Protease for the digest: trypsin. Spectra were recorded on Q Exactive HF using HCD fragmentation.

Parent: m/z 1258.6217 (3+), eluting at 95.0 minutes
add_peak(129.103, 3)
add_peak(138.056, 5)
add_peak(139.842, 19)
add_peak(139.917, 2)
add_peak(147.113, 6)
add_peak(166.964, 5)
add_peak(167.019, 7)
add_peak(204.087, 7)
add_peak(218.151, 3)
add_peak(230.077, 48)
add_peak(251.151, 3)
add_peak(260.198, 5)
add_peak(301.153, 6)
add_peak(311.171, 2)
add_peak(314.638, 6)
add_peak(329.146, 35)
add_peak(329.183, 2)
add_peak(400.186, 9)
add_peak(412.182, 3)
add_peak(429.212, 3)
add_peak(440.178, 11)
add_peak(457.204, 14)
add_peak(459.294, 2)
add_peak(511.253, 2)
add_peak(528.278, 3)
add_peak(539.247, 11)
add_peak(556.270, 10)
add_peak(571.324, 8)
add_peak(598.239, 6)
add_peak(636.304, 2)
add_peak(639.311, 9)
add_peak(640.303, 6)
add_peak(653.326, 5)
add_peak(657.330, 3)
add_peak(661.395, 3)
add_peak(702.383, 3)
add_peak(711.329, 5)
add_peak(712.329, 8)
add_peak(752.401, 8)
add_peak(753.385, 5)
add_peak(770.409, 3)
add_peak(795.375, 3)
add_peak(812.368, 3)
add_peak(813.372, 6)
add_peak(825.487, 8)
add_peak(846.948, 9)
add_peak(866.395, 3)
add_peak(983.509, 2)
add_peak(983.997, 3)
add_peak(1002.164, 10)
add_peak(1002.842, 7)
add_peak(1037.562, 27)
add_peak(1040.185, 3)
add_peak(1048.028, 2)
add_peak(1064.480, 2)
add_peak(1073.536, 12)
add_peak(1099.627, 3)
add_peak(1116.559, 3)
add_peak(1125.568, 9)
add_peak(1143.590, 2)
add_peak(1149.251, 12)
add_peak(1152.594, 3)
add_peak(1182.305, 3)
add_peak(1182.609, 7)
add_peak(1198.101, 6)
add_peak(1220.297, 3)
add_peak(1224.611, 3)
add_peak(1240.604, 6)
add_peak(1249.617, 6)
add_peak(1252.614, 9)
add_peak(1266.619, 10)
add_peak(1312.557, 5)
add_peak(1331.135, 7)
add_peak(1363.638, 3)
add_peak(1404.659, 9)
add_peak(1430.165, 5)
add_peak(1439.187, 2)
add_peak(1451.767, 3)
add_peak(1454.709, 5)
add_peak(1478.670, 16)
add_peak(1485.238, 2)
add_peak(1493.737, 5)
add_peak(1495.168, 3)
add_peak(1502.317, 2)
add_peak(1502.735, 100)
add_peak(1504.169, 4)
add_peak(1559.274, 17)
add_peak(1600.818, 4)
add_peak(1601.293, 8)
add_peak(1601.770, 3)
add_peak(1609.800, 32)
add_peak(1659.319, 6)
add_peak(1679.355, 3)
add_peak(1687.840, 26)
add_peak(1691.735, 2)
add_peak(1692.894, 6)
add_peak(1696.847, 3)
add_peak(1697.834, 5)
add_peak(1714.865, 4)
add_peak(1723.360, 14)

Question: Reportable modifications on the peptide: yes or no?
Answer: Modifications to report: none.

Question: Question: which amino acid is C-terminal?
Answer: K, lysine.

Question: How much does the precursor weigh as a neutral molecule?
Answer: 3772.843 Da, obtained as 3 × (m/z − 1.00728).

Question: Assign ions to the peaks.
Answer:
129.10 y1-H2O
147.11 y1
218.15 y2
230.08 b2
301.15 a3
329.15 b3
329.18 internal-AGVT
400.19 b4
429.21 a5
440.18 b5-NH3
457.20 b5
459.29 y4
528.28 a6
539.25 b6-NH3
556.27 b6
639.31 b7-H2O
640.30 b7-NH3
657.33 b7
702.38 y7
752.40 b8-H2O
753.39 b8-NH3
770.41 b8
846.95 y16^2+
983.51 y19^2+
1048.03 y20^2+
1099.63 y11
1116.56 y21^2+
1149.25 y32^3+
1198.10 y22^2+
1224.61 b12-H2O
1252.61 p-H2O^3+
1266.62 y23^2+
1331.14 y24^2+
1404.66 y25^2+
1493.74 y27-H2O^2+
1502.74 y27^2+
1559.27 y28^2+
1600.82 y29-H2O^2+
1601.29 y29-NH3^2+
1609.80 y29^2+
1659.32 y30^2+
1679.36 y31-NH3^2+
1687.84 y31^2+
1692.89 y16
1714.87 y32-NH3^2+
1723.36 y32^2+

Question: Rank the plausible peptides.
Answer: DNVAGVTLPVFEHYHEGTDSYELTGLARGGEQLAK, confident